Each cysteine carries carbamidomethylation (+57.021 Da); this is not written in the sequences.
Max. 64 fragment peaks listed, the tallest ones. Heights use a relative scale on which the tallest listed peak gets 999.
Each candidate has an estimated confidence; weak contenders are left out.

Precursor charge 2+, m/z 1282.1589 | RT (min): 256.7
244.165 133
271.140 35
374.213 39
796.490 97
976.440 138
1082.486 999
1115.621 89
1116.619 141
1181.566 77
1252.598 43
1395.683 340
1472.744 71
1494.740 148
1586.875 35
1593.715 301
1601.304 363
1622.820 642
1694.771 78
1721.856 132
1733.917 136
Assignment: AEATLGGELVGAVITVPAYFDDAQR (0.90)
Mods: none
Error: +2.6 ppm
Explained intensity: 59%
Protein: Chaperone protein HscA homolog (hscA, Q88PK4)
Residues: 141-165
Species: Pseudomonas putida
Precursor neutral mass: 2562.303 Da
Labelled peaks:
* 374.21 = y3
* 1082.49 = y9
* 1181.57 = y10
* 1395.68 = y12
* 1494.74 = y13
* 1622.82 = y15
* 1721.86 = y16

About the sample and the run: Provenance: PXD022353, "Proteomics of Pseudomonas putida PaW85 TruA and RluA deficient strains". This sample is of Pseudomonas putida KT2440 origin. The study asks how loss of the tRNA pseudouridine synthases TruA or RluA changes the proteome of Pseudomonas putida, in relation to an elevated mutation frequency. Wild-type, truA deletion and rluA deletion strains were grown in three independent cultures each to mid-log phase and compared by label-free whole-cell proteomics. The digesting enzyme was trypsin. Acquired on LTQ Orbitrap XL.